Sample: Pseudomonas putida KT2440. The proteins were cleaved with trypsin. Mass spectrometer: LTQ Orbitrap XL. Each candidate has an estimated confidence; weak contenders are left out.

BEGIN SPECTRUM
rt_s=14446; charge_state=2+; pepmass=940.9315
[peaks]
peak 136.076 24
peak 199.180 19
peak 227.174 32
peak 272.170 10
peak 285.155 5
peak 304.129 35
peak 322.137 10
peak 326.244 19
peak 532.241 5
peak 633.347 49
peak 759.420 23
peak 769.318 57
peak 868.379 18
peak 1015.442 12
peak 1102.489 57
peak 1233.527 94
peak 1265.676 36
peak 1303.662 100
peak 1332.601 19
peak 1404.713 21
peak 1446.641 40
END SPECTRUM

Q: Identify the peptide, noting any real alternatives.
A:
1. YTGLNVMSFVGGMDFDK, probability 99%

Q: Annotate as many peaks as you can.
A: imm(Y) at 136.076; GLN internal at 285.155; b3-H2O at 304.129; b3 at 322.137; b5-NH3 at 532.241; y7 at 769.318; y8 at 868.379; y9 at 1015.442; y10 at 1102.489; y11 at 1233.527; y12 at 1332.601; y13 at 1446.641
Looks chimeric with: LIVIKQPIGVTAAITPWNFPAAMITR, charge 3, m/z 941.21; its peaks: b2 at 227.174; b3 at 326.244; y7 at 759.420; y11 at 1303.662; y12 at 1404.713